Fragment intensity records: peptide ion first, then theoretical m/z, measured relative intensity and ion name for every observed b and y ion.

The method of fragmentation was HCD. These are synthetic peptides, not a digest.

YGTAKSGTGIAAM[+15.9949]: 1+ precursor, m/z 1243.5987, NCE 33
166.053 39 y1
237.090 34 y2
308.127 32 y3
322.140 93 b3
393.177 64 b4
521.272 56 b5
608.304 100 b6
665.325 43 b7
766.373 34 b8
823.394 37 b9
936.479 95 b10
1007.516 79 b11
1078.553 60 b12

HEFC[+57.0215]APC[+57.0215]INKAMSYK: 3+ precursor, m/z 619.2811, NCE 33
147.113 61 y1
199.108 4 y3++
267.109 55 b2
287.608 6 b4++
310.176 18 y2
323.126 4 b5++
397.208 18 y3
414.177 13 b3
528.249 19 y4
574.208 25 b4
599.286 30 y5
606.299 38 y10++
641.818 5 y11++
645.245 100 b5
664.797 6 b11++
727.381 20 y6
795.367 17 y13++
841.424 43 y7
902.328 20 b7
954.508 22 y8
1114.538 13 y9
1129.455 5 b9
1211.591 32 y10

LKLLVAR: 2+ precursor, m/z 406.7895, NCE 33
175.119 45 y1
242.186 12 b2
246.156 6 y2
345.224 18 y3
350.247 6 y6++
355.270 5 b3
458.309 49 y4
571.393 100 y5
699.488 10 y6

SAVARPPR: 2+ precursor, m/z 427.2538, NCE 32
159.076 57 b2
175.119 100 y1
258.145 41 b3
263.166 5 y4++
272.172 12 y2
298.685 12 y5++
329.182 9 b4
348.219 21 y6++
369.224 82 y3
383.738 14 y7++
485.283 42 b5
596.363 13 y5
695.431 8 y6

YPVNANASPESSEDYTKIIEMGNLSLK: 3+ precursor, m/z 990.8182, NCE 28
147.113 43 y1
260.197 37 y2
261.123 77 b2
347.229 51 y3
360.192 26 b3
460.313 14 y4
474.235 29 b4
545.272 34 b5
623.365 17 y11++
631.377 43 y6
659.315 29 b6
730.352 34 b7
755.421 17 y13++
762.418 60 y7
817.384 37 b8
891.460 80 y8
964.488 31 y17++
983.955 17 b18++
1004.544 100 y9
1077.535 86 y19++
1105.018 23 b20++
1117.629 80 y10
1121.051 54 y20++
1156.570 51 y21++
1213.591 57 y22++
1245.724 40 y11
1249.110 29 y23++
1306.131 40 y24++
1346.771 23 y12
1355.666 14 y25++
1461.613 23 b14
1725.724 14 b16

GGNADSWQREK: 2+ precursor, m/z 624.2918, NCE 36
115.050 14 b2
147.113 29 y1
229.093 53 b3
300.130 15 b4
373.701 4 y5++
417.217 21 y6++
432.257 25 y3
474.730 12 y7++
510.249 17 y8++
560.315 33 y4
567.270 5 y9++
595.781 5 y10++
746.394 44 y5
833.426 100 y6
948.453 91 y7
972.428 4 b9
1019.490 31 y8

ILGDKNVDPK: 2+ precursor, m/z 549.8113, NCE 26
147.113 3 y1
227.175 5 b2
244.166 100 y2
399.224 2 b4
436.727 4 y8++
493.269 7 y9++
527.319 2 b5
641.362 2 b6
700.399 2 y6
740.430 2 b7
855.457 85 b8
872.447 16 y8
985.531 2 y9

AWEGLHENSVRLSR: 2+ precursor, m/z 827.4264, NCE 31
175.119 42 y1
258.124 17 b2
262.151 6 y2
375.235 9 y3
387.166 5 b3
444.188 13 b4
549.294 21 y9++
605.836 9 y10++
634.347 100 y11++
694.331 11 b6
696.855 6 b12++
698.868 13 y12++
791.908 9 y13++
823.373 17 b7
831.480 15 y7
960.522 11 y8
1097.581 7 y9
1479.734 12 b13

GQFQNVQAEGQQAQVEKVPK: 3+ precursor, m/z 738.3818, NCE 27
147.113 3 y1
186.087 100 b2
244.166 56 y2
333.156 27 b3
343.234 9 y3
414.253 1 y7++
449.771 2 y8++
461.214 4 b4
471.329 7 y4
513.801 2 y9++
575.257 5 b5
600.372 7 y5
606.341 14 y11++
670.862 14 y12++
674.326 11 b6
699.440 6 y6
706.381 39 y13++
770.410 76 y14++
802.384 2 b7
819.944 47 y15++
827.499 6 y7
876.966 89 y16++
898.536 7 y8
940.995 49 y17++
1002.464 1 b9
1014.529 88 y18++
1026.594 4 y9
1211.674 6 y11
1340.717 4 y12
1411.754 4 y13
1539.812 2 y14